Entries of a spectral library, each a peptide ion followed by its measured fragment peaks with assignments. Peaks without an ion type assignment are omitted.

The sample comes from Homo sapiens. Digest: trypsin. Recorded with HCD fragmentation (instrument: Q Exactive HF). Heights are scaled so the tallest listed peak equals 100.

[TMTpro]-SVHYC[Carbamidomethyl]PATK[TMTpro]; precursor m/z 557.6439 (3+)
mass=110.072;height=100 (Imm-H)
mass=136.076;height=49 (Imm-Y)
mass=141.102;height=10 (internal-PA-CO)
mass=169.097;height=10 (internal-PA)
mass=230.096;height=2 (internal-C[Carbamidomethyl]P-CO)
mass=258.090;height=3 (internal-C[Carbamidomethyl]P)
mass=270.145;height=2 (internal-PAT)
mass=273.135;height=4 (internal-HY-CO)
mass=296.106;height=2 (internal-YC[Carbamidomethyl]-CO)
mass=301.130;height=4 (internal-HY)
mass=305.214;height=8 (tag ion)
mass=314.690;height=62 (b3++)
mass=324.101;height=3 (internal-YC[Carbamidomethyl])
mass=329.128;height=5 (internal-C[Carbamidomethyl]PA)
mass=351.727;height=3 (y4-H2O++)
mass=360.733;height=3 (y4++)
mass=392.247;height=23 (b1)
mass=396.222;height=10 (b4++)
mass=440.750;height=2 (y5++)
mass=451.320;height=27 (y1)
mass=463.320;height=15 (a2)
mass=473.305;height=10 (b2-H2O)
mass=476.238;height=5 (b5++)
mass=491.315;height=98 (b2)
mass=552.368;height=38 (y2)
mass=600.380;height=14 (a3)
mass=605.394;height=3 (y3-H2O)
mass=623.405;height=21 (y3)
mass=628.374;height=45 (b3)
mass=702.447;height=3 (y4-H2O)
mass=720.458;height=51 (y4)
mass=763.442;height=7 (a4)
mass=791.440;height=8 (b4)
mass=862.478;height=2 (y5-H2O)
mass=880.489;height=7 (y5)
mass=1043.556;height=2 (y6)
Probability: 99%

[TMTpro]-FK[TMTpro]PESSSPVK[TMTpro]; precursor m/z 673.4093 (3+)
mass=305.215;height=55 (tag ion)
mass=424.288;height=11 (a1)
mass=442.797;height=36 (b2++)
mass=451.321;height=100 (y1)
mass=452.284;height=40 (b1)
mass=550.390;height=16 (y2)
mass=555.845;height=21 (b4++)
mass=599.359;height=11 (b5++)
mass=642.878;height=11 (b6++)
mass=647.442;height=88 (y3)
mass=677.388;height=12 (b7-H2O++)
mass=686.392;height=23 (b7++)
mass=734.476;height=22 (y4)
mass=783.971;height=12 (y9++)
mass=784.466;height=16 (y9++ isotope)
mass=821.508;height=11 (y5)
mass=884.588;height=18 (b2)
mass=908.539;height=20 (y6)
mass=1134.634;height=58 (y8)
mass=1371.774;height=9 (b7)
Probability: 99%

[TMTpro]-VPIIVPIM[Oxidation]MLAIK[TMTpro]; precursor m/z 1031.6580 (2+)
mass=183.150;height=4 (internal-PI-CO)
mass=211.145;height=7 (internal-PI)
mass=305.215;height=25 (tag ion)
mass=324.228;height=13 (internal-PII)
mass=358.180;height=9 (internal-PIM[Oxidation])
mass=376.288;height=37 (a1)
mass=404.283;height=100 (b1)
mass=451.319;height=24 (y1)
mass=489.221;height=5 (internal-PIM[Oxidation]M)
mass=564.405;height=16 (y2)
mass=614.420;height=11 (b3)
mass=635.439;height=16 (y3)
mass=673.342;height=6 (internal-PIM[Oxidation]MLA)
mass=699.510;height=4 (a4)
mass=727.504;height=17 (b4)
mass=748.524;height=5 (y4)
mass=826.573;height=18 (b5)
mass=879.569;height=7 (y5)
mass=962.599;height=6 (y6-CH4SO)
mass=1036.703;height=3 (b7)
mass=1236.738;height=7 (y8)
Probability: 95%

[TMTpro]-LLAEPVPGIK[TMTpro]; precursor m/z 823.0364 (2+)
mass=169.134;height=2 (internal-PV-CO)
mass=185.129;height=2 (internal-LA)
mass=197.129;height=3 (internal-PV)
mass=305.215;height=16 (tag ion)
mass=390.304;height=13 (a1)
mass=418.299;height=41 (b1)
mass=451.321;height=32 (y1)
mass=464.289;height=2 (internal-PVPGI)
mass=503.389;height=2 (a2)
mass=531.383;height=25 (b2)
mass=564.406;height=8 (y2)
mass=602.420;height=25 (b3)
mass=621.426;height=4 (y3)
mass=700.470;height=2 (y4-H2O)
mass=703.469;height=6 (a4)
mass=718.480;height=100 (y4)
mass=731.463;height=45 (b4)
mass=814.025;height=1 (prec-H2O++)
mass=817.548;height=3 (y5)
mass=828.517;height=10 (b5)
mass=899.592;height=5 (a6)
mass=914.601;height=23 (y6)
mass=927.586;height=21 (b6)
mass=1025.634;height=4 (y7-H2O)
mass=1043.642;height=3 (y7)
mass=1081.660;height=2 (b8)
mass=1114.682;height=5 (y8)
mass=1194.740;height=2 (b9)
mass=1227.774;height=3 (y9)
Probability: 99%

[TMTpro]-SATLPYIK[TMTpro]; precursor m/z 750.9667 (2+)
mass=233.128;height=3 (internal-PY-CO)
mass=261.124;height=8 (internal-PY)
mass=305.214;height=21 (tag ion)
mass=364.251;height=4 (a1)
mass=374.208;height=4 (internal-LPY)
mass=392.246;height=24 (b1)
mass=435.289;height=6 (a2)
mass=445.274;height=3 (b2-H2O)
mass=451.320;height=66 (y1)
mass=463.284;height=22 (b2)
mass=536.336;height=7 (a3)
mass=546.322;height=12 (b3-H2O)
mass=564.332;height=64 (b3)
mass=564.406;height=27 (y2)
mass=649.421;height=18 (a4)
mass=659.405;height=22 (b4-H2O)
mass=677.416;height=68 (b4)
mass=727.470;height=7 (y3)
mass=741.965;height=3 (prec-H2O++)
mass=774.472;height=5 (b5)
mass=824.521;height=100 (y4)
mass=937.613;height=6 (y5)
mass=1022.622;height=4 (a7)
mass=1038.651;height=5 (y6)
mass=1050.618;height=10 (b7)
Probability: 99%